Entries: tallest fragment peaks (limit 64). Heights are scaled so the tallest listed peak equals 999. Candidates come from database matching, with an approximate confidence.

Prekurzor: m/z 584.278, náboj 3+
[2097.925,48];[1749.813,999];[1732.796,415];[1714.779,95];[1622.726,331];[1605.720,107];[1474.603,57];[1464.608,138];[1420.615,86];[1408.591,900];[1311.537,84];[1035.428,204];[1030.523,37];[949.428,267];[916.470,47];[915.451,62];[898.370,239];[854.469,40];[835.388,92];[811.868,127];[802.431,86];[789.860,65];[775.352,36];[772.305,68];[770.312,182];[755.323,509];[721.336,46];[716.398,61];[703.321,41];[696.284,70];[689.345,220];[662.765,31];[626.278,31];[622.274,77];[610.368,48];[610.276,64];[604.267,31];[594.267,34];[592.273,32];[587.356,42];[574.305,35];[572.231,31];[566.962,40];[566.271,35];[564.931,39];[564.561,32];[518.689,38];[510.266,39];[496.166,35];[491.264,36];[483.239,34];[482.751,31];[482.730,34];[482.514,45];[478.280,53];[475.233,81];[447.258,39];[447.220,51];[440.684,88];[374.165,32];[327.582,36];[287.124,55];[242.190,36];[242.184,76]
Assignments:
* 1408.591 = y10
* 755.323 = y11^2
* 1622.726 = y12
* 898.370 = y6
* 1035.428 = y7
* 770.312 = y5
* 811.868 = y12^2
* 1311.537 = y9
* 242.184 = b2
* 696.284 = y10-17^2
* 610.276 = y4
* 716.398 = b6
* 587.356 = b5
* 491.264 = b8^2
* 482.751 = b8-17^2
Best candidate: KITPFEHQC(cam)FC(cam)QR (confident, 99%)
Modified residues: carbamidomethylation on C9 and carbamidomethylation on C11
Calculated monoisotopic mass: 1749.8079 Da
Share of listed intensity explained: 41%
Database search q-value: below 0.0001
Precursor neutral mass: 1749.812 Da

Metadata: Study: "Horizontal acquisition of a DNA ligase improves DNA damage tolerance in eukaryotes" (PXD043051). Material from Adineta vaga was analysed. Conditions of this sample: material: whole animal soluble protein extract. The peptides result from digestion with trypsin. Spectra from timsTOF Pro.